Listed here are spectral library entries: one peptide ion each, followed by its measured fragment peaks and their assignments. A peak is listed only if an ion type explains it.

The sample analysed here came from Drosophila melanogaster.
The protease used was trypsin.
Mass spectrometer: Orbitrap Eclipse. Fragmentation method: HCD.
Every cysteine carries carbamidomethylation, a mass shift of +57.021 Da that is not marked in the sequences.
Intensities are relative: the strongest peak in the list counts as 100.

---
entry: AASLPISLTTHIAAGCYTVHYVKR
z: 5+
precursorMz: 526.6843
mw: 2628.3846
peakList:
  173.129: 63  # internal SL-CO
  175.119: 25  # y1
  183.149: 33  # internal LP-CO
  201.124: 23  # internal SL
  211.144: 13  # internal LP
  212.103: 23  # b3-H2O
  223.156: 10  # internal HI-CO
  230.114: 23  # b3
  239.114: 11  # internal TH
  251.150: 10  # internal HI
  280.166: 18  # internal SLP-H2O
  298.177: 14  # internal SLP
  315.203: 13  # a4
  325.188: 34  # b4-H2O
  340.162: 16  # internal TTH
  343.198: 24  # b4
  351.706: 27  # y5(2+)
  402.283: 14  # y3
  412.256: 14  # a5
  422.240: 27  # b5-H2O
  440.251: 32  # b5
  451.764: 11  # y7(2+)
  453.246: 11  # internal LTTH
  533.297: 14  # y8(2+)
  558.957: 26  # y14(3+)
  559.291: 29  # y14(3+) 13C
  565.346: 44  # y4
  592.639: 11  # y15(3+)
  626.321: 25  # y16(3+)
  626.656: 32  # y16(3+) 13C
  641.822: 26  # y10(2+)
  664.016: 15  # y17(3+)
  677.341: 34  # y11(2+)
  693.027: 64  # y18(3+)
  693.361: 100  # y18(3+) 13C
  702.405: 69  # y5
  712.859: 88  # y12(2+)
  763.072: 9  # y20(3+)
  763.406: 14  # y20(3+) 13C
  769.401: 50  # y13(2+)
  801.473: 28  # y6
  837.930: 26  # y14(2+)
  888.452: 11  # y15(2+)
  888.955: 14  # y15(2+) 13C
  902.520: 29  # y7
  938.977: 11  # y16(2+)
  1065.584: 17  # y8
  1282.635: 11  # y10
  1424.709: 14  # y12
How sure: 99%

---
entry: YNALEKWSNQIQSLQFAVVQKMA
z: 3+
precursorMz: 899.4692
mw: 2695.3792
peakList:
  159.092: 40  # imm. W
  221.095: 30  # y2
  278.114: 100  # b2
  329.182: 37  # internal IQS
  349.150: 94  # b3
  349.190: 86  # y3
  477.248: 48  # y4
  576.317: 62  # y5
  617.796: 32  # b10(2+)
  675.386: 41  # y6
  746.422: 51  # y7
  893.493: 36  # y8
  905.453: 32  # b7
  1021.550: 40  # y9
  1106.525: 30  # b9
  1221.662: 38  # y11
  1234.586: 60  # b10
  1347.671: 38  # b11
  1349.722: 36  # y12
How sure: 99%